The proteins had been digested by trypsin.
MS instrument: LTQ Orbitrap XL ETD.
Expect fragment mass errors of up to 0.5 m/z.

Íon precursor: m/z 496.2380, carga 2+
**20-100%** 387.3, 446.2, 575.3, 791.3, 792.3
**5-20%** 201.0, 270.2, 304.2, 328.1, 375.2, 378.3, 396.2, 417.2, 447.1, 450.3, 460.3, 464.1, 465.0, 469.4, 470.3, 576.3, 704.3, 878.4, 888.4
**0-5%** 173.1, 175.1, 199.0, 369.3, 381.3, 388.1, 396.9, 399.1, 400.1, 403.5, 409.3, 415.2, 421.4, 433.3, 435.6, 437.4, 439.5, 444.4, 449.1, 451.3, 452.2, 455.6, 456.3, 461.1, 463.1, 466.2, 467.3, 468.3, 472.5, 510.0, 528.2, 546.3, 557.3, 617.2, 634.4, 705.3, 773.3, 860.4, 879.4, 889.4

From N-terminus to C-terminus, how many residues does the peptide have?
It has 9 residues.

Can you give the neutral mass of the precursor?
Computed: 990.461 Da. Method: (m/z − 1.00728) × 2.

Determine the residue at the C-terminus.
Arginine (R)

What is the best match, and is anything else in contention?
LSSEEAAER (99%)

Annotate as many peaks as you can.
[(175.1, "y1"), (304.2, "y2"), (375.2, "y3"), (446.2, "y4"), (575.3, "y5"), (704.3, "y6"), (791.3, "y7"), (396.2, "y7++"), (878.4, "y8"), (201.0, "b2"), (417.2, "b4"), (546.3, "b5"), (617.2, "b6"), (557.3, "y5-H2O"), (773.3, "y7-H2O"), (387.3, "y7-H2O++"), (860.4, "y8-H2O"), (270.2, "b3-H2O"), (399.1, "b4-H2O"), (528.2, "b5-H2O"), (173.1, "a2"), (447.1, "y4 iso1"), (576.3, "y5 iso1"), (705.3, "y6 iso1"), (792.3, "y7 iso1"), (879.4, "y8 iso1")]

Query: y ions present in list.
y1, y2, y3, y4, y5, y6, y7 and y8.

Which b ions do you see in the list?
b2, b4, b5 and b6.

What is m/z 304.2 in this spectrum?
The ion y2 accounts for m/z 304.2: the last 2 residues (ER), charge 1+.